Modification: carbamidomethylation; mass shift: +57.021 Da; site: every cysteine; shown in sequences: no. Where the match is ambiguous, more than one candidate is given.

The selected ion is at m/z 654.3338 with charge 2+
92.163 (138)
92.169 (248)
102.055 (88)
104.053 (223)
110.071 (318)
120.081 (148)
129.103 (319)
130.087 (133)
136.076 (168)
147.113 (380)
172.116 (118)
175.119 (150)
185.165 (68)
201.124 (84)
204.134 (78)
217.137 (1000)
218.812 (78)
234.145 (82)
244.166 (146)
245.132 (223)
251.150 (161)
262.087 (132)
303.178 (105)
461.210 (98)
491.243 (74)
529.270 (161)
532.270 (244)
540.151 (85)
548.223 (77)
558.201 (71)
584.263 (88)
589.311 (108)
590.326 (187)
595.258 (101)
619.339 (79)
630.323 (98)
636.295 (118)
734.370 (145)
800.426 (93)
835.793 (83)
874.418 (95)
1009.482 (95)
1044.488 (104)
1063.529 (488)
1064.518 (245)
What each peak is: 147.113 = y_1 | 204.134 = y_2 | 491.243 = y_5 | 619.339 = y_6 | 734.370 = y_7 | 1063.529 = y_10 | 532.270 = y_10²⁺ | 245.132 = b_2 | 461.210 = b_4 | 129.103 = y_1-H2O | 130.087 = y_1-NH3 | 217.137 = a_2 | 201.124 = int IS | 102.055 = immonium E | 104.053 = immonium M
Likeliest peptide: MISEIDKEGTGK [very high]
Formula: C54H94N14O21S | Monoisotopic mass: 1306.6439 Da | Intensity explained: 49% | Cleavages seen: 7 of 11 | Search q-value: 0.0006 | Observed mass: 1306.653 Da | Order taken from the database: M1-I2, S3-E4, E8-T10

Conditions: Sample origin: Mus musculus. Sample conditions: material: brain tryptic digest; dose: 100 ng peptide injected. Protease: trypsin. Run on Q Exactive, fragmented with HCD.